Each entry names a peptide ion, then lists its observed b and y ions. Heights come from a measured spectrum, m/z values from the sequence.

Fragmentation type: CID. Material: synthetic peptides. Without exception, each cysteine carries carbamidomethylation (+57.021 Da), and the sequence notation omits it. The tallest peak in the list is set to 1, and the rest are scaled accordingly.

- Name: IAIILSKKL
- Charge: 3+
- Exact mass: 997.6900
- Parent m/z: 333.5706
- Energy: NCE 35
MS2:
185.128; 0.17 b2
294.708; 0.02 y5²⁺
298.213; 0.03 b3
351.250; 0.10 y6²⁺
407.792; 0.84 y7²⁺
411.297; 0.01 b4
434.305; 0.02 b8²⁺
443.310; 1.00 y8²⁺
475.324; 0.02 y4
588.408; 0.04 y5

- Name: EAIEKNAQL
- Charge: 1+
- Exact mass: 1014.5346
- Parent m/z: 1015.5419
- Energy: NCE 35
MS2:
314.171; 0.07 b3
443.214; 0.21 b4
445.241; 0.03 y4
571.309; 0.30 b5
573.336; 0.39 y5
685.352; 0.37 b6
702.378; 0.40 y6
756.389; 0.71 b7
815.462; 0.18 y7
884.447; 1.00 b8
886.499; 0.14 y8

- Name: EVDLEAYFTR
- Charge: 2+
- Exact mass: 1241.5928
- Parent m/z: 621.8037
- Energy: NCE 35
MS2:
229.118; 0.07 b2
276.167; 0.04 y2
344.145; 0.09 b3
423.235; 0.35 y3
450.235; 0.07 y7²⁺
457.229; 0.11 b4
507.748; 0.09 y8²⁺
557.282; 0.04 y9²⁺
586.298; 0.74 y4
657.336; 1.00 y5
786.378; 0.72 y6
820.372; 0.13 b7
899.462; 0.15 y7
967.441; 0.02 b8
1014.489; 0.46 y8

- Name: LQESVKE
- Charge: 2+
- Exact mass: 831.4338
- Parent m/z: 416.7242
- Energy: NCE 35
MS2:
148.060; 0.10 y1
242.150; 0.48 b2
276.155; 0.08 y2
343.198; 0.02 b6²⁺
360.182; 0.14 y6²⁺
371.193; 0.12 b3
375.224; 0.03 y3
458.225; 0.02 b4
462.256; 0.16 y4
557.293; 0.11 b5
591.298; 1.00 y5
685.388; 0.09 b6
719.357; 0.07 y6

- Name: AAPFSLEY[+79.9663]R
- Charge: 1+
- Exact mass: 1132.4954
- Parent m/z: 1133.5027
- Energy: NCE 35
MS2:
418.149; 0.07 y2
547.191; 0.01 y3
660.275; 0.04 y4
716.361; 0.02 b7
747.307; 0.12 y5
894.376; 0.08 y6
959.391; 0.03 b8
991.428; 1.00 y7
1062.466; 0.06 y8

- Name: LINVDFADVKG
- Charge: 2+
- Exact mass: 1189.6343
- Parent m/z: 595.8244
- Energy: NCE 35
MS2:
204.134; 0.07 y2
227.175; 0.15 b2
303.203; 0.08 y3
341.218; 0.15 b3
418.230; 0.08 y4
440.287; 0.13 b4
482.740; 0.09 y9²⁺
489.267; 0.08 y5
539.282; 0.07 y10²⁺
555.314; 0.08 b5
558.308; 0.05 b10²⁺
636.335; 0.12 y6
702.382; 0.06 b6
751.362; 0.48 y7
773.419; 0.08 b7
850.430; 0.18 y8
888.446; 0.13 b8
964.473; 1.00 y9
987.515; 0.27 b9
1077.557; 0.02 y10

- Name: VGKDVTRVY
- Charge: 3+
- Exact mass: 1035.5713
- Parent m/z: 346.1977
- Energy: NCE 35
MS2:
182.081; 0.06 y1
250.147; 0.01 b5²⁺
269.653; 0.02 y4²⁺
281.150; 0.01 y2
300.671; 0.03 b6²⁺
378.722; 0.03 b7²⁺
400.219; 0.02 b4
428.256; 0.15 b8²⁺
437.251; 0.07 y3
440.748; 0.04 y7²⁺
469.259; 1.00 y8²⁺
499.287; 0.01 b5
538.298; 0.06 y4
752.394; 0.01 y6

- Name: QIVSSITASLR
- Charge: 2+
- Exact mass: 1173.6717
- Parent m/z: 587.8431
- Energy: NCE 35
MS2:
175.119; 0.08 y1
242.150; 0.13 b2
274.164; 0.05 y5²⁺
288.203; 0.13 y2
330.706; 0.03 y6²⁺
341.218; 0.11 b3
375.235; 0.37 y3
417.738; 0.05 y8²⁺
428.250; 0.05 b4
446.272; 0.29 y4
467.272; 0.16 y9²⁺
515.282; 0.11 b5
523.814; 0.18 y10²⁺
547.320; 1.00 y5
628.366; 0.05 b6
660.404; 0.39 y6
729.414; 0.24 b7
747.436; 0.39 y7
800.451; 0.03 b8
834.468; 0.68 y8
933.536; 0.63 y9
1000.567; 0.08 b10

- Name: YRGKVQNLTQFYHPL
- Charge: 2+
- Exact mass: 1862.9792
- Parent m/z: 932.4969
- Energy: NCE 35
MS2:
366.214; 0.01 y3
676.345; 0.02 y5
732.415; 0.02 b6
749.894; 0.03 b12²⁺
804.404; 0.25 y6
818.423; 1.00 b13²⁺
846.458; 0.01 b7
866.950; 0.05 b14²⁺
905.452; 0.02 y7
959.542; 0.02 b8
1060.590; 0.01 b9
1188.648; 0.03 b10
1335.717; 0.03 b11
1498.780; 0.10 b12
1635.839; 0.06 b13

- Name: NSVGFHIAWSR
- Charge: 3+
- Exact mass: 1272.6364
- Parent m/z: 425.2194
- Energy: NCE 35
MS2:
202.082; 0.08 b2
301.151; 0.10 b3
316.679; 0.02 y5²⁺
358.172; 0.02 b4
385.209; 0.03 y6²⁺
413.714; 0.18 b8²⁺
448.230; 0.04 y3
458.743; 0.05 y7²⁺
487.254; 1.00 y8²⁺
519.267; 0.07 y4
536.788; 0.46 y9²⁺
580.304; 0.11 y10²⁺
632.352; 0.02 y5

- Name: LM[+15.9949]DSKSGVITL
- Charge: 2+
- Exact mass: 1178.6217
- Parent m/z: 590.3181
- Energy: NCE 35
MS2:
233.150; 0.45 y2
261.127; 0.13 b2
346.234; 0.11 y3
376.154; 0.07 b3
417.705; 0.04 b8²⁺
445.302; 0.03 y4
460.258; 0.11 y9²⁺
463.186; 0.07 b4
474.247; 0.21 b9²⁺
502.324; 0.09 y5
524.771; 1.00 b10²⁺
533.776; 0.13 y10²⁺
678.313; 0.02 b6
717.451; 0.05 y7
735.334; 0.03 b7
804.483; 0.08 y8
834.403; 0.41 b8
919.509; 0.45 y9
947.487; 0.93 b9
1048.534; 0.06 b10

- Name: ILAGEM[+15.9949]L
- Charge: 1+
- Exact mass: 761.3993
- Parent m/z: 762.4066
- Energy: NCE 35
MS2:
279.137; 0.18 y2
298.213; 0.02 b3
408.180; 0.07 y3
465.201; 0.22 y4
484.277; 0.25 b5
536.238; 1.00 y5
631.312; 0.46 b6
649.323; 0.12 y6

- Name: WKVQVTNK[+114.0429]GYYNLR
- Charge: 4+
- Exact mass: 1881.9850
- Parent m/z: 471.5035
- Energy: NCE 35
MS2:
158.094; 0.05 b2²⁺
175.119; 0.05 y1
201.627; 0.03 y3²⁺
271.658; 0.02 b4²⁺
283.158; 0.14 y4²⁺
288.203; 0.13 y2
315.182; 0.03 b2
321.192; 0.08 b5²⁺
343.182; 0.02 y7³⁺
364.690; 0.07 y5²⁺
366.873; 0.06 b8³⁺
371.716; 0.10 b6²⁺
381.196; 0.05 y8³⁺
385.880; 0.09 b9³⁺
393.201; 0.07 y6²⁺
402.246; 0.45 y3
414.250; 0.06 b3
414.879; 0.16 y9³⁺
428.737; 0.24 b7²⁺
440.235; 0.25 b10³⁺
447.902; 0.06 y10³⁺
494.589; 0.06 b11³⁺
514.270; 0.19 y7²⁺
523.611; 0.09 y12³⁺
532.604; 0.06 b12³⁺
542.309; 0.12 b4
549.806; 0.06 b8²⁺
565.309; 0.82 y4
566.309; 1.00 y13³⁺
570.298; 0.18 b13³⁺
571.291; 0.52 y8²⁺
578.317; 0.07 b9²⁺
621.815; 0.40 y9²⁺
641.377; 0.07 b5
659.849; 0.13 b10²⁺
671.349; 0.15 y10²⁺
728.373; 0.14 y5
735.378; 0.01 y11²⁺
741.380; 0.06 b11²⁺
742.425; 0.06 b6
784.913; 0.02 y12²⁺
785.394; 0.15 y6
798.402; 0.01 b12²⁺
854.944; 0.01 b13²⁺
856.468; 0.01 b7

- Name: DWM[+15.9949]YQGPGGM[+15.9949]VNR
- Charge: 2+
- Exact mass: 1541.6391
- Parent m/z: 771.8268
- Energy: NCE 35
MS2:
289.162; 0.06 y2
302.114; 0.05 b2
388.230; 0.06 y3
449.149; 0.24 b3
466.224; 0.02 y9²⁺
535.266; 0.05 y4
547.756; 0.02 y10²⁺
592.287; 0.11 y5
612.212; 0.20 b4
621.274; 0.29 y11²⁺
649.309; 0.09 y6
714.313; 0.52 y12²⁺
740.271; 0.69 b5
746.361; 0.43 y7
797.292; 0.18 b6
803.383; 1.00 y8
894.345; 0.02 b7
931.441; 0.25 y9
951.367; 0.04 b8
1008.388; 0.04 b9
1094.505; 0.25 y10
1155.423; 0.05 b10
1241.540; 0.03 y11
1254.492; 0.08 b11
1368.535; 0.07 b12